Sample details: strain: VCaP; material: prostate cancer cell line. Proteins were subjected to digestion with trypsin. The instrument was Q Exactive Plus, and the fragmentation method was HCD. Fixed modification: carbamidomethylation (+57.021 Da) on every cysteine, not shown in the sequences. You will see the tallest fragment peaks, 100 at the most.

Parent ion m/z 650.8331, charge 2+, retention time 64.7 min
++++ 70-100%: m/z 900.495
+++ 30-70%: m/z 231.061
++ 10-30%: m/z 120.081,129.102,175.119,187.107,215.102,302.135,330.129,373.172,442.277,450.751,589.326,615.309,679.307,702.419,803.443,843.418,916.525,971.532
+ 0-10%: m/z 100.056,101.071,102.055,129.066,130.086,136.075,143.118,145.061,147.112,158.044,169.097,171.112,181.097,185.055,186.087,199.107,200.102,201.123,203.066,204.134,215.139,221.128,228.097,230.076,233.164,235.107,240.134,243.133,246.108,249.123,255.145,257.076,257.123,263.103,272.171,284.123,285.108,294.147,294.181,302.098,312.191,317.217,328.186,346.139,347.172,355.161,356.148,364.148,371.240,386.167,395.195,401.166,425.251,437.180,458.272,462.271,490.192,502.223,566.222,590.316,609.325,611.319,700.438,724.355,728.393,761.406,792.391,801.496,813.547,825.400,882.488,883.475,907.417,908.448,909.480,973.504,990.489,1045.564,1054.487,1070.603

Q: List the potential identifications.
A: N[+0.9840]DVAPTLMSVPR
Confidence: 98%
Runners-up: nothing close

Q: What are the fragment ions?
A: 175.119 is y1 | 203.066 is a2 | 231.061 is b2 | 255.145 is y2-NH3 | 272.171 is y2 | 294.181 is int PTL-H2O | 302.135 is a3 | 312.191 is int PTL | 330.129 is b3 | 371.240 is y3 | 373.172 is a4 | 401.166 is b4 | 450.751 is y8++ | 458.272 is y4 | 803.443 is y7 | 882.488 is y8-H2O | 883.475 is y8-NH3 | 900.495 is y8 | 971.532 is y9 | 1070.603 is y10

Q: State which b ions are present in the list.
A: b2, b3 and b4.

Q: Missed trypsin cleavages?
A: No.

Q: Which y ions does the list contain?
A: y1, y2, y3, y4, y7, y8, y9 and y10.